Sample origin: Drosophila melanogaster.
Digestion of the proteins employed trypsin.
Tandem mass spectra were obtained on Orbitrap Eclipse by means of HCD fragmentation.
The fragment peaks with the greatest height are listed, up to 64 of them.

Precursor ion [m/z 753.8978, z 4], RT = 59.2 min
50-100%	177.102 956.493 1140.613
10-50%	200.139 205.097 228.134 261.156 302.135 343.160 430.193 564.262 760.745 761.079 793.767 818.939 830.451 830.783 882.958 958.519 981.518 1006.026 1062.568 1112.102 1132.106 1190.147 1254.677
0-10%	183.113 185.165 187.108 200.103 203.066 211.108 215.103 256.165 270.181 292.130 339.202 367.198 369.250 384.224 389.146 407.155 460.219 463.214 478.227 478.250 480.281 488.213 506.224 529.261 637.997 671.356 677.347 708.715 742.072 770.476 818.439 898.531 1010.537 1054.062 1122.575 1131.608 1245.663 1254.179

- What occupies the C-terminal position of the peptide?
  Lysine (K).

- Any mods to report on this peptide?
  The answer is no.

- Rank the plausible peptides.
  GFSDVQVGVIVFEETKRYPALLTSDGGK, probability 0.99

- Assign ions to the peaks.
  {"a2": 177.102, "y2-NH3": 187.108, "int VQ-CO": 200.139, "int SD": 203.066, "b2": 205.097, "int DV": 215.103, "int VQ": 228.134, "int VGV": 256.165, "y3": 261.156, "int GVI": 270.181, "b3": 292.130, "int SDV": 302.135, "int DVQ": 343.160, "int VGVI": 369.250, "int VQVG": 384.224, "b4-H2O": 389.146, "b4": 407.155, "int SDVQ": 430.193, "y5": 463.214, "a5": 478.227, "b5-H2O": 488.213, "b5": 506.224, "y6": 564.262, "y17^3": 637.997, "y7": 677.347, "y19^3": 708.715, "y21^3": 760.745, "y21^3 isotope": 761.079, "y22^3": 793.767, "y15^2": 818.439, "y15^2 isotope": 818.939, "y16^2": 882.958, "y17^2": 956.493, "y10": 958.519, "y18^2": 1006.026, "y19-NH3^2": 1054.062, "y19^2": 1062.568, "y20^2": 1112.102, "y21-H2O^2": 1131.608, "y21-NH3^2": 1132.106, "y21^2": 1140.613, "y22^2": 1190.147, "y23-NH3^2": 1245.663, "y23^2": 1254.179, "y23^2 isotope": 1254.677}

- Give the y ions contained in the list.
  y3, y5, y6, y7, y10, y15, y16, y17, y18, y19, y20, y21, y22 and y23.

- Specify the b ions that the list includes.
  b2, b3, b4 and b5.

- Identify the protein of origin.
  Apolipophorins (apolpp, Q9V496), residues 3093 to 3120 (shared; other genes: 1).